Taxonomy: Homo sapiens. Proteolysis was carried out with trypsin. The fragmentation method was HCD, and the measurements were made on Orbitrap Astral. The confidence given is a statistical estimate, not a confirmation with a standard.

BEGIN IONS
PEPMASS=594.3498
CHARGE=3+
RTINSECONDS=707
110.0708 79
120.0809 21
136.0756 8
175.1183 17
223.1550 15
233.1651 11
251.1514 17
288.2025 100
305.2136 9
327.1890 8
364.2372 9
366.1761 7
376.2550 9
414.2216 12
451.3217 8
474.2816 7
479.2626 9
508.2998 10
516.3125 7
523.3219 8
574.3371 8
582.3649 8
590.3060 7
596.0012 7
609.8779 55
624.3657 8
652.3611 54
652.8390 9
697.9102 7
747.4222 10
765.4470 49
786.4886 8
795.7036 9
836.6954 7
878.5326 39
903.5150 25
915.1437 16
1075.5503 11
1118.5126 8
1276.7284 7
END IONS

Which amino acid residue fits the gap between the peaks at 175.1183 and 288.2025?
Observed 113.0842, residue mass 113.0841, matched to leucine or isoleucine (L/I).

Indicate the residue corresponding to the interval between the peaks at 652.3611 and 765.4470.
The residue mass of leucine or isoleucine (L/I) is 113.0841, which matches the gap of 113.0859.

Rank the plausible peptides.
* [TMTpro]-AFELLHLHLDLR	99%

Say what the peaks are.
{"175.1183": "y1", "288.2025": "y2", "516.3125": "y4", "327.1890": "y5 2+", "903.5150": "y7", "376.2550": "b1", "523.3219": "b2", "652.3611": "b3", "765.4470": "b4", "878.5326": "b5", "508.2998": "b6 2+", "747.4222": "b10 2+", "624.3657": "a3", "223.1550": "internal-LH-CO", "251.1514": "internal-LH", "366.1761": "internal-HLD", "479.2626": "internal-LHLD", "110.0708": "H immonium", "120.0809": "F immonium", "305.2136": "whole tag"}

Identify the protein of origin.
Aminopeptidase B (RNPEP, Q9H4A4), residues 33 to 44.

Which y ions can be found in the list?
y1, y2, y4, y5 and y7.

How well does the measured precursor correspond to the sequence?
Computed m/z 594.3513, giving -2.5 ppm error.

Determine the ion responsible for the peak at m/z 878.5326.
The ion observed at m/z 878.5326 is b5. It represents the first 5 residues (AFELL), charge 1+.